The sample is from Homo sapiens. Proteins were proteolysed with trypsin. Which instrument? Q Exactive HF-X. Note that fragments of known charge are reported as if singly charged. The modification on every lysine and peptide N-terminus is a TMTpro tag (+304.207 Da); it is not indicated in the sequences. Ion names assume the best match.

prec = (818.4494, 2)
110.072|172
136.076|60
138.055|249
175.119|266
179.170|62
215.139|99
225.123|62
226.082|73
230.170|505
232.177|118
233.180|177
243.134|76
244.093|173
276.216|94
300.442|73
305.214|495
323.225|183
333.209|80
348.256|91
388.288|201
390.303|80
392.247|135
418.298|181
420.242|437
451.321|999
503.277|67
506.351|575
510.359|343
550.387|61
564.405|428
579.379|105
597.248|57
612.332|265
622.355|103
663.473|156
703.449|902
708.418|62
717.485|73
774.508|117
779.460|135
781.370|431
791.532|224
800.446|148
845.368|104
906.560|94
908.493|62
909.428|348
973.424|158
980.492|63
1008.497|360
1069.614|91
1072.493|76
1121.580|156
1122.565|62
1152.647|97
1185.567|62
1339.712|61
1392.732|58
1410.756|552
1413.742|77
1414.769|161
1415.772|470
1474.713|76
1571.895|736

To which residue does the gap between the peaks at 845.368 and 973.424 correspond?
That is a gap of 128.056, so it matches glutamine (Q) (residue mass 128.059).

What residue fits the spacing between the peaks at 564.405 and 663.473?
They sit 99.068 apart, and that matches valine (V) (residue mass 99.068).

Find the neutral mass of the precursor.
It comes to 1634.884 Da, via (m/z − 1.00728) × 2.

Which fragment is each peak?
136.076: imm(Y), 305.214: whole tag, 392.247: a1, 420.242: b1, 451.321: y1, 503.277: b2-CH4SO, 564.405: y2, 663.473: y3, 774.508: y4-NH3, 781.370: b4-CH4SO, 791.532: y4, 845.368: b4, 906.560: y5, 909.428: b5-CH4SO, 973.424: b5, 1008.497: b6-CH4SO, 1069.614: y6, 1072.493: b6, 1121.580: b7-CH4SO

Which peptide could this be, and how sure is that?
DM(+15.99)YDQVLK [99%]

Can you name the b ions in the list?
b1, b4, b5 and b6.

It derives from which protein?
Acetyl-CoA carboxylase 1 (ACACA, Q13085), residues 2055 to 2062; the same sequence is also encoded elsewhere (other genes: 1).

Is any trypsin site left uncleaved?
Missed sites: 0.